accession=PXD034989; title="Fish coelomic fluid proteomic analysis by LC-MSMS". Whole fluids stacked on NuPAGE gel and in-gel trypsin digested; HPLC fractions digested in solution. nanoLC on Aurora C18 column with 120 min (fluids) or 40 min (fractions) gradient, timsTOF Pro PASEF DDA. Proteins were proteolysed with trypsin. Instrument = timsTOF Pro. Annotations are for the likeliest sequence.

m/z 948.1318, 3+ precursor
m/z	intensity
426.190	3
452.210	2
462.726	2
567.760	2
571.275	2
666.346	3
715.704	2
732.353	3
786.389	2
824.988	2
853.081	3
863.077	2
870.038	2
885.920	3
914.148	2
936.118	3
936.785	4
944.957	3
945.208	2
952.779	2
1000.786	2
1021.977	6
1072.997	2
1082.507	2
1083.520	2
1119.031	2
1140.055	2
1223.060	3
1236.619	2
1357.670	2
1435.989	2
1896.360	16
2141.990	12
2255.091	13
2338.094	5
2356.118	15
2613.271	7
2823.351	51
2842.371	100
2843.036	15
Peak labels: y7^2 462.726 | y18 2141.990 | y19 +I 2255.091 | y20 +T 2356.118 | y23 +GSL 2613.271 | y24^2 +T 1357.670 | y12-H2O^2 732.353 | y19-H2O^2 1119.031 | y20-H2O 2338.094 | b6-NH3 571.275 | precursor 2842.371
Best hit: QTGSLTITDITTEHTGVYELEYNTR
How sure: probable, 90%
Mods: none
Chemical formula: C122H192N32O46
Calculated mass: 2841.3668 Da
Error: +2.4 ppm
Intensity explained: 52%
Bonds covered: 6 of 24
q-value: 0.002
Neutral mass: 2841.374 Da
Residues whose order the peaks leave open: G3-L5, T8-Y18, E19-R25